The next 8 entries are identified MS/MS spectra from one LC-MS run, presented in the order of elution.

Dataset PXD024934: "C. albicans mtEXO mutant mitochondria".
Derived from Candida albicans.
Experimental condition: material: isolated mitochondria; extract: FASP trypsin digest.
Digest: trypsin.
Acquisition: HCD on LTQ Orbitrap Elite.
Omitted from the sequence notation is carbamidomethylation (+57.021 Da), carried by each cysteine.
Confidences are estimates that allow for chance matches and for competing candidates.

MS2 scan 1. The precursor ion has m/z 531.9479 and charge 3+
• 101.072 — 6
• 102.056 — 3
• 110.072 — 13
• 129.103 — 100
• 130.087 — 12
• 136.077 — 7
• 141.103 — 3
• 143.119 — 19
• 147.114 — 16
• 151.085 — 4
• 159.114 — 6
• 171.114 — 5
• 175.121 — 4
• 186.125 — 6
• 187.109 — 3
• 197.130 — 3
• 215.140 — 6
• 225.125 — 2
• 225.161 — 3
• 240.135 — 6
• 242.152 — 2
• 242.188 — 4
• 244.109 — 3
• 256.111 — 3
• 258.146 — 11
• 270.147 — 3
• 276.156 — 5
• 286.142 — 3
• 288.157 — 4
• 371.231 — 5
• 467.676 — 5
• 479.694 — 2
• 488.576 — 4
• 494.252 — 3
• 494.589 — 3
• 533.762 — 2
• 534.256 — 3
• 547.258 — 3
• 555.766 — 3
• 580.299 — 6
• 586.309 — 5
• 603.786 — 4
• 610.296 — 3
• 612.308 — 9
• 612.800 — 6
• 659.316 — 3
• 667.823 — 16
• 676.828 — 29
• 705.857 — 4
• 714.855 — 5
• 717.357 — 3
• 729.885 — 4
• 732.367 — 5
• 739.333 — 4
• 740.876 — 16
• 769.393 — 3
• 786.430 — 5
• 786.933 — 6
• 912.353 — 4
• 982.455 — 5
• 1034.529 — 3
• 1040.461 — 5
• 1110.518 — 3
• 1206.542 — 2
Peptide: LKELQDKENQAQK, carrying a sodium ion in place of a proton (+21.982 Da) at an undetermined site
Posterior probability: 90%
Runners-up: none close
Observed mass: 1592.822 Da
Ions assigned:
- y1, 147.114
- y6, 739.333
- y8, 982.455
- y9, 1110.518
- y9 2+, 555.766
- y10 2+, 612.308
- y11 2+, 676.828
- y12 2+, 740.876
- y12 3+, 494.252
- b2, 242.188
- b3, 371.231
- y1-H2O, 129.103
- y1-NH3, 130.087
- y2-NH3, 258.146
- y11-H2O 2+, 667.823
- y12-NH3 2+, 732.367
- b2-NH3, 225.161
- immonium Q, 101.072
- immonium E, 102.056
- y12 3+ isotope, 494.589

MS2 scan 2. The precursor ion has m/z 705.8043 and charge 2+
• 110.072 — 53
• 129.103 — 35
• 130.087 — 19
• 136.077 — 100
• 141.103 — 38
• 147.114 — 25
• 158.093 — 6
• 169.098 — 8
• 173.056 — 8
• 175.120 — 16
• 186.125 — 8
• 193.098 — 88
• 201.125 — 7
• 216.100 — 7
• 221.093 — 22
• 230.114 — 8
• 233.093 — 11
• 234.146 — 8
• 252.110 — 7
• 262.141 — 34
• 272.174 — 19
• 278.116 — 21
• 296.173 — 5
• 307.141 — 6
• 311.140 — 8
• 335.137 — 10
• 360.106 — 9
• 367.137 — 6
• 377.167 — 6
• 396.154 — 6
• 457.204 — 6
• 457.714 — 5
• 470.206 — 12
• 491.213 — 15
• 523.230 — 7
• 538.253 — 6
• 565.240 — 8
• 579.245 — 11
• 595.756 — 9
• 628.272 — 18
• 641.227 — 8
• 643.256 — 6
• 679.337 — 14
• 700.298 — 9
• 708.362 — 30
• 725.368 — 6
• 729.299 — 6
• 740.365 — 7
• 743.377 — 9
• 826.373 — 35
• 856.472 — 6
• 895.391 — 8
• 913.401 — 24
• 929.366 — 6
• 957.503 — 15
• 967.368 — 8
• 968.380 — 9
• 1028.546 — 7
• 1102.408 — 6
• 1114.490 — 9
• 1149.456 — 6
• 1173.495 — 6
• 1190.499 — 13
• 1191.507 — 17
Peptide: GYGGYSPTHNN(+0.98)DK
Posterior probability: 95%
Runners-up: none close
Modified residues: deamidation on N11
Explained intensity: 61%
Observed mass: 1409.594 Da
Ions assigned:
- y1, 147.114
- y2, 262.141
- y3, 377.167
- y4, 491.213
- y5, 628.272
- y7, 826.373
- y8, 913.401
- y8 2+, 457.204
- y11, 1190.499
- y11 2+, 595.756
- b2, 221.093
- b3, 278.116
- b4, 335.137
- b11, 1149.456
- y1-H2O, 129.103
- y1-NH3, 130.087
- y8-H2O, 895.391
- y11-NH3, 1173.495
- a2, 193.098
- a4, 307.141
- int(HN), 252.110
- int(HNN(+0.98)), 367.137
- int(PTHNN(+0.98)), 565.240
- immonium H, 110.072
- immonium Y, 136.077
- y11 isotope, 1191.507

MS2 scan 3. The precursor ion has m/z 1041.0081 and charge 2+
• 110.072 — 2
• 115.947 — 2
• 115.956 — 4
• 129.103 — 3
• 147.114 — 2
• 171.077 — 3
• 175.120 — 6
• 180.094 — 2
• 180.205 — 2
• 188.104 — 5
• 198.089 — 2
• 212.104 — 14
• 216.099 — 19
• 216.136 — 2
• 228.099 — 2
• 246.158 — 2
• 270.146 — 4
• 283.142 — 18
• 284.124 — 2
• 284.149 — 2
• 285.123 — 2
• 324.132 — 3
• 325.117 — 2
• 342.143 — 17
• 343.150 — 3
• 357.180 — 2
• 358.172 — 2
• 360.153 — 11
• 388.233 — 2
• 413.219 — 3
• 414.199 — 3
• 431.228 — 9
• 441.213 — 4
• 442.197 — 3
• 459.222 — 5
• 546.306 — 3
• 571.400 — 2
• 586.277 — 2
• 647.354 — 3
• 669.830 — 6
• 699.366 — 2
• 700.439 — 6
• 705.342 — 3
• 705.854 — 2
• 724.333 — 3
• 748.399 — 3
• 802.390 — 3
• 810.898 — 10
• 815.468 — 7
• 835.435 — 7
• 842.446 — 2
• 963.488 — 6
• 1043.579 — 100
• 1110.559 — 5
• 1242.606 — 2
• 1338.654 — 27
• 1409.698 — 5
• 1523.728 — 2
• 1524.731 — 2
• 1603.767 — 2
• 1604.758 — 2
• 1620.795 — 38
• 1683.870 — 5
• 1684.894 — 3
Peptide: NTSGVPNAPMFQSTTGTAAAR selected as M+2
Posterior probability: 99%
Runners-up: none close
Modified residues: none
Explained intensity: 58%
Observed mass: 2080.002 Da (M+2 peak)
Ions assigned:
- y1, 175.120
- y2, 246.158
- y4, 388.233
- y6, 546.306
- y7, 647.354
- y8, 748.399
- y9, 835.435
- y10, 963.488
- y11, 1110.559
- y13, 1338.654
- y13 2+, 669.830
- y14, 1409.698
- y15, 1523.728
- y16, 1620.795
- y16 2+, 810.898
- b2, 216.099
- b4, 360.153
- b5, 459.222
- y16-NH3, 1603.767
- y16-NH3 2+, 802.390
- b2-H2O, 198.089
- b3-H2O, 285.123
- b4-H2O, 342.143
- b5-H2O, 441.213
- b5-NH3, 442.197
- b8-NH3, 724.333
- a2, 188.104
- a5, 431.228
- int(PN), 212.104
- int(PNA), 283.142
- y15 isotope, 1524.731
- y16-NH3 isotope, 1604.758

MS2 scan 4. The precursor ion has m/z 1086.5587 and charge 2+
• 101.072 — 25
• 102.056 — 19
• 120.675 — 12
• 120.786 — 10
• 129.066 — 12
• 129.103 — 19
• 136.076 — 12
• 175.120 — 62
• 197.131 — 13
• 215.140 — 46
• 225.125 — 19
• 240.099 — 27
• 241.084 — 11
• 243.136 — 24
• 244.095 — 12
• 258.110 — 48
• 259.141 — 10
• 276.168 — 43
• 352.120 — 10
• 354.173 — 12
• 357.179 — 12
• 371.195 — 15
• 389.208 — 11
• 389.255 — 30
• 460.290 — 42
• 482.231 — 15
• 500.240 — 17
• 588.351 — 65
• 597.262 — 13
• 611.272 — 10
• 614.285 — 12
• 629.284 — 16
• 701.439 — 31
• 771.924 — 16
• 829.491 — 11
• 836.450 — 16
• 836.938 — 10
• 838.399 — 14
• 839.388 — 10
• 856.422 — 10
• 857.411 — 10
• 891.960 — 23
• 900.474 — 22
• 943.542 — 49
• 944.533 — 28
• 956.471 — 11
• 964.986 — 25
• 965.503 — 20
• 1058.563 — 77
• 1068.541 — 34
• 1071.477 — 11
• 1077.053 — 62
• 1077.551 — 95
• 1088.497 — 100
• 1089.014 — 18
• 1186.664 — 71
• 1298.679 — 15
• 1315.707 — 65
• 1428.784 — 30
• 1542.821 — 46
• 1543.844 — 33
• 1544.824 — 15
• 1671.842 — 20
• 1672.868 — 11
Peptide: ELEQENLEKDNQIQALTR selected as M+1
Posterior probability: 99%
Runners-up: none close
Modified residues: none
Explained intensity: 74%
Observed mass: 2171.103 Da (M+1 peak)
Ions assigned:
- y1, 175.120
- y2, 276.168
- y3, 389.255
- y4, 460.290
- y5, 588.351
- y6, 701.439
- y7, 829.491
- y8, 943.542
- y9, 1058.563
- y10, 1186.664
- y11, 1315.707
- y12, 1428.784
- y13, 1542.821
- y13 2+, 771.924
- y14 2+, 836.450
- y15 2+, 900.474
- y16 2+, 964.986
- b2, 243.136
- b4, 500.240
- b5, 629.284
- b14 2+, 856.422
- y2-NH3, 259.141
- y11-NH3, 1298.679
- y15-NH3 2+, 891.960
- y16-NH3 2+, 956.471
- b2-H2O, 225.125
- b3-H2O, 354.173
- b4-H2O, 482.231
- b5-H2O, 611.272
- b7-H2O, 838.399
- b7-NH3, 839.388
- a1, 102.056
- a2, 215.140
- prec-H2O 2+, 1077.053
- prec-NH3 2+, 1077.551
- int(EQ-H2O), 240.099
- int(EN), 244.095
- int(EQ), 258.110
- int(ENL), 357.179
- int(LEQ), 371.195
- immonium Q, 101.072

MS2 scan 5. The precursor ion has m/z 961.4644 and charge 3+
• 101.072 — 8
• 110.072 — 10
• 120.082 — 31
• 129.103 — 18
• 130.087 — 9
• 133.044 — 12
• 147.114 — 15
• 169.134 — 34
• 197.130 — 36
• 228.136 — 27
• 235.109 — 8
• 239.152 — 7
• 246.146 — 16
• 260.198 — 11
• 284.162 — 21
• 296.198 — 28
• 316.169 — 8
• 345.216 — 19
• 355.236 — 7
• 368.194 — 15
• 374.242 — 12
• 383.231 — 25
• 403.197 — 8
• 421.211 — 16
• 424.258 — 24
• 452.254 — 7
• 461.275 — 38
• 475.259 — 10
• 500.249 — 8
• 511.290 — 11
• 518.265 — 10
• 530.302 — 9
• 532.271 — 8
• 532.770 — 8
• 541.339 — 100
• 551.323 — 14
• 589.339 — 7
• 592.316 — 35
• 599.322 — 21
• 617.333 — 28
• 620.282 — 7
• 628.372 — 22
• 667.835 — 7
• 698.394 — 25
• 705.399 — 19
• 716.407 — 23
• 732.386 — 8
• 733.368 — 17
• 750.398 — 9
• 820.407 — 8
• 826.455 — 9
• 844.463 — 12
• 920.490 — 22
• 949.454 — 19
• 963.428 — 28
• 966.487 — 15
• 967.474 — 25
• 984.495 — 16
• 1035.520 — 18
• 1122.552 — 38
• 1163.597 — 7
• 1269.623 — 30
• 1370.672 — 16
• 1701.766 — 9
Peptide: QKENHISFPVGNCTFSDSQIMSNLK selected as M+1
Posterior probability: 99%
Runners-up: none close
Modified residues: only the fixed ones
Explained intensity: 57%
Observed mass: 2881.371 Da (M+1 peak)
Ions assigned:
- y1, 147.114
- y2, 260.198
- y3, 374.242
- y4, 461.275
- y5, 592.316
- y6, 705.399
- y8, 920.490
- y9, 1035.520
- y9 2+, 518.265
- y10, 1122.552
- y11, 1269.623
- y12, 1370.672
- y15, 1701.766
- y17 2+, 949.454
- b4, 500.249
- b6, 750.398
- b8, 984.495
- y1-H2O, 129.103
- y1-NH3, 130.087
- b2-H2O, 239.152
- b3-H2O, 368.194
- b5-NH3, 620.282
- b6-H2O, 732.386
- b6-NH3, 733.368
- b7-NH3, 820.407
- b8-H2O, 966.487
- b8-NH3, 967.474
- b9-H2O 2+, 532.271
- b9-NH3 2+, 532.770
- b10-NH3, 1163.597
- b12-NH3 2+, 667.835
- a1, 101.072
- int(PV-CO), 169.134
- int(PV), 197.130
- int(NL), 228.136
- int(SF), 235.109
- immonium H, 110.072
- immonium F, 120.082
- immonium C(cam), 133.044

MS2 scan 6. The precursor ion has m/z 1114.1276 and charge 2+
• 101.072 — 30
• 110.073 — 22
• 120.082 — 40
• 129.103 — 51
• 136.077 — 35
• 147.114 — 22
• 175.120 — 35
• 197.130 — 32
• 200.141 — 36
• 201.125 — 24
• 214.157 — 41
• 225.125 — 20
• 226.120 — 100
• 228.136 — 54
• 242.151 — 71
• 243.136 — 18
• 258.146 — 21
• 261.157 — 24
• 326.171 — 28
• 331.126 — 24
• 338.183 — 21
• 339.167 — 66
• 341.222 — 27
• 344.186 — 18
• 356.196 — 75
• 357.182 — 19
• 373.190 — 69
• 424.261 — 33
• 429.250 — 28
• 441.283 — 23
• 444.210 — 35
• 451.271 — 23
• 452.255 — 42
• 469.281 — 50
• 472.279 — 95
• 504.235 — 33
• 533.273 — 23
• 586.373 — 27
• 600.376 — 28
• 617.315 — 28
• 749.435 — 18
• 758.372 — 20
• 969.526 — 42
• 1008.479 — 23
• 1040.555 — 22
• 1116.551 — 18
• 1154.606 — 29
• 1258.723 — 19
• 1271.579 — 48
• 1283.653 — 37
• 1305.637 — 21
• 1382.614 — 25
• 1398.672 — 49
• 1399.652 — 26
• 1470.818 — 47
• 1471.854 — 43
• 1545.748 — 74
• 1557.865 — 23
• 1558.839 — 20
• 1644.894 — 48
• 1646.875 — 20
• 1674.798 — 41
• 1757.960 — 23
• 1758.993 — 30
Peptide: QLNIISSPDFGIEVLKPVEK selected as M+1
Posterior probability: 99%
Runners-up: none close
Modified residues: none
Explained intensity: 42%
Observed mass: 2226.241 Da (M+1 peak)
Ions assigned:
- y1, 147.114
- y4, 472.279
- y5, 600.376
- y13, 1470.818
- y14, 1557.865
- y15, 1644.894
- y16, 1757.960
- b2, 242.151
- b3, 356.196
- b4, 469.281
- y1-H2O, 129.103
- y2-H2O, 258.146
- b2-NH3, 225.125
- b3-H2O, 338.183
- b3-NH3, 339.167
- b4-H2O, 451.271
- b4-NH3, 452.255
- b11-H2O, 1154.606
- a1, 101.072
- a2, 214.157
- a4, 441.283
- int(PVE), 326.171
- int(LNI), 341.222
- immonium F, 120.082

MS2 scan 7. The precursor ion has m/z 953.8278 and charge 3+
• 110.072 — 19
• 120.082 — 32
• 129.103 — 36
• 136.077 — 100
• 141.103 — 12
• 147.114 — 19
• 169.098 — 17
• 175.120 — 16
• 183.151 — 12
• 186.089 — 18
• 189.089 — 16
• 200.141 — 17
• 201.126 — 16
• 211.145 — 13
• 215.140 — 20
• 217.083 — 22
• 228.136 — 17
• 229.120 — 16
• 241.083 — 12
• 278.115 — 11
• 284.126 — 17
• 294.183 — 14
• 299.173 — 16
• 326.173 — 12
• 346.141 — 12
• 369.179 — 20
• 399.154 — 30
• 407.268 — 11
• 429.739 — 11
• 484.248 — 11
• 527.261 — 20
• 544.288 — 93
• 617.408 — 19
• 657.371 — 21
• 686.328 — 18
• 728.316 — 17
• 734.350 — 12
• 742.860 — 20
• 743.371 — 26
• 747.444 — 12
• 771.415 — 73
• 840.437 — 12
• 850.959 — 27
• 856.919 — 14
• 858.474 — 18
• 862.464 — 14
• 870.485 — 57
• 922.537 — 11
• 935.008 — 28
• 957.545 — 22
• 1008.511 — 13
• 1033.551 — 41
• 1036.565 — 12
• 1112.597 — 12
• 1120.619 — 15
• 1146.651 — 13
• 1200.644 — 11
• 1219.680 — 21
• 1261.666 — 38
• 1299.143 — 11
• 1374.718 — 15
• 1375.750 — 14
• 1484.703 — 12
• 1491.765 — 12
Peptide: SEYNLSQHLANNLIDLYVNLPSANR selected as M+1
Posterior probability: 99%
Runners-up: none close
Modified residues: none
Explained intensity: 54%
Observed mass: 2858.462 Da (M+1 peak)
Ions assigned:
- y1, 175.120
- y5, 544.288
- y6, 657.371
- y7, 771.415
- y8, 870.485
- y9, 1033.551
- y11, 1261.666
- y15 2+, 858.474
- b2, 217.083
- b12 2+, 686.328
- b13, 1484.703
- b13 2+, 742.860
- b15 2+, 856.919
- y5-NH3, 527.261
- b13-NH3 2+, 734.350
- a2, 189.089
- int(LP-CO), 183.151
- int(AN), 186.089
- int(NL-CO), 200.141
- int(LS), 201.126
- int(LP), 211.145
- int(NL), 228.136
- int(ID), 229.120
- int(YN), 278.115
- int(LAN), 299.173
- immonium H, 110.072
- immonium Y, 136.077

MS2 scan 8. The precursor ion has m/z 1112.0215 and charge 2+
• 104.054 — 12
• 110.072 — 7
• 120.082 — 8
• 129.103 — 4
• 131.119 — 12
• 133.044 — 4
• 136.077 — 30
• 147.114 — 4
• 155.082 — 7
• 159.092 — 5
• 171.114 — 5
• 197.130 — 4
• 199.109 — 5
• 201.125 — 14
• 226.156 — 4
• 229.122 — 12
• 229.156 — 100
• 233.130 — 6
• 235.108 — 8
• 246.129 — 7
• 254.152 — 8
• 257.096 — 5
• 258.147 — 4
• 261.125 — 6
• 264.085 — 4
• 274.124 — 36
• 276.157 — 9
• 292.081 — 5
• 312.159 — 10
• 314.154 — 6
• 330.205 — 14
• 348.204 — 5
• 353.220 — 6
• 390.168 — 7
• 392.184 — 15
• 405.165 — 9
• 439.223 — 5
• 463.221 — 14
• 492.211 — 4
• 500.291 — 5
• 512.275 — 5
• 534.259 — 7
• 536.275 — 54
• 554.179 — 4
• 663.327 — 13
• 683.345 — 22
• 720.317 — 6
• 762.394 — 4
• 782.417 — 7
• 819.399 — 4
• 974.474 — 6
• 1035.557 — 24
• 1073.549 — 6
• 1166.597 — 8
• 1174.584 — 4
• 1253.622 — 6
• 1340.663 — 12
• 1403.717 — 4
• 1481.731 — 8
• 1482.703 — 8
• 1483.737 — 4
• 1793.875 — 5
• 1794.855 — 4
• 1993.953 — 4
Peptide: LCMFDTISSMPGVVFPYEK selected as M+2
Posterior probability: 90%
Runners-up: none close
Modified residues: only the fixed ones
Explained intensity: 45%
Observed mass: 2222.028 Da (M+2 peak)
Ions assigned:
- y1, 147.114
- y2, 276.157
- y3, 439.223
- y4, 536.275
- y5, 683.345
- y6, 782.417
- y9, 1035.557
- y10, 1166.597
- y11, 1253.622
- y12, 1340.663
- y17 2+, 974.474
- b2, 274.124
- b3, 405.165
- y1-H2O, 129.103
- y2-H2O, 258.147
- a2, 246.129
- int(PGV), 254.152
- int(PGVV), 353.220
- int(PYE), 390.168
- int(PGVVF), 500.291
- int(CMFD), 554.179
- immonium M, 104.054
- immonium F, 120.082
- immonium C(cam), 133.044
- immonium Y, 136.077